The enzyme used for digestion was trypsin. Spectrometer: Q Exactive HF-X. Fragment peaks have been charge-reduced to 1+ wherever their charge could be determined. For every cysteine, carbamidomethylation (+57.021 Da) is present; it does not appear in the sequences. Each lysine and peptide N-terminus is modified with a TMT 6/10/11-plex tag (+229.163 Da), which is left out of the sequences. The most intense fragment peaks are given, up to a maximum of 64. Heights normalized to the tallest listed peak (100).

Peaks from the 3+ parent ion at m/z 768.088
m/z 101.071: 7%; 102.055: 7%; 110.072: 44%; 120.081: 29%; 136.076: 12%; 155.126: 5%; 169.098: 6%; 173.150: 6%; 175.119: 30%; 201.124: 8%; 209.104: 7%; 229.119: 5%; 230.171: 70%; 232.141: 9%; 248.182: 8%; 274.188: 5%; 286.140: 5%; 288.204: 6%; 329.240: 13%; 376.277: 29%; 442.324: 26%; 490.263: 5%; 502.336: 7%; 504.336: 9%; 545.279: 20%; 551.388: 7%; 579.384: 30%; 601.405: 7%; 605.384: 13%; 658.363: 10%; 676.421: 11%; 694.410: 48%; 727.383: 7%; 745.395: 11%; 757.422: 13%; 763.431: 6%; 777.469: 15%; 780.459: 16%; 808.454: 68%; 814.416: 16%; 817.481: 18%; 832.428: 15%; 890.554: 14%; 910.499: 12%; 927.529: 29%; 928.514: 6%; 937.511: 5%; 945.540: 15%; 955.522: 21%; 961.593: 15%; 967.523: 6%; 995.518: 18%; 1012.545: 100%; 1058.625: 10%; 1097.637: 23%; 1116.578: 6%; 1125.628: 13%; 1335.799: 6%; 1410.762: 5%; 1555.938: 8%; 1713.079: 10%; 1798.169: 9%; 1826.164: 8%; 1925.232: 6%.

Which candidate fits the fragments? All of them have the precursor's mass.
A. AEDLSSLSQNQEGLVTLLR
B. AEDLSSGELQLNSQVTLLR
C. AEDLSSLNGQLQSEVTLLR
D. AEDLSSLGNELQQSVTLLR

Answer: C (AEDLSSLNGQLQSEVTLLR). b and y ions with a match: 8 for A, 8 for B, 12 for C and 9 for D.

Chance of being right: 99%
What each peak is:
ion	m/z
imm(Q)	101.071
imm(E)	102.055
y1+	175.119
whole tag	230.171
y2+	288.204
y4+	502.336
b3+	545.279
y5+	601.405
b4+	658.363
b5-H2O+	727.383
b5+	745.395
b6-H2O+	814.416
y7+	817.481
b6+	832.428
y8-H2O+	927.529
y8-NH3+	928.514
y8+	945.540
y9+	1058.625
b9+	1116.578